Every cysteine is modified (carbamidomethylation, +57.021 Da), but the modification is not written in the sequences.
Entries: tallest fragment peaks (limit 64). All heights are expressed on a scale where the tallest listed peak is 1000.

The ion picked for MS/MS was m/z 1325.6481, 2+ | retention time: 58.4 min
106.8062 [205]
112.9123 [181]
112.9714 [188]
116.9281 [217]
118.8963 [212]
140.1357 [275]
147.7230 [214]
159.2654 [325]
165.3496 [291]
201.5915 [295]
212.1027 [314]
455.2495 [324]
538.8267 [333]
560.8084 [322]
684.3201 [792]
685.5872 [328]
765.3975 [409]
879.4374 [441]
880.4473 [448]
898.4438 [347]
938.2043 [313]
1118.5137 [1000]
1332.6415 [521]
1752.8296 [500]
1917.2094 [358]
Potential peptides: {"(+26)-VSLENDLTGSYITIGCELATNPEK": "tentative"}
Measured neutral mass: 2649.282 Da
Interpreted peaks:
mz,ion
212.1027,internal-NP
455.2495,b4
684.3201,b6
880.4473,b8-H2O
898.4438,b8
1118.5137,y10
1332.6415,y12
1752.8296,y16

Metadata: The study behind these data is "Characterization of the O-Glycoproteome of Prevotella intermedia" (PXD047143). The sample derives from Prevotella intermedia ATCC 25611 = DSM 20706. Peptides were generated by digestion with trypsin. Measured on Orbitrap Fusion Lumos.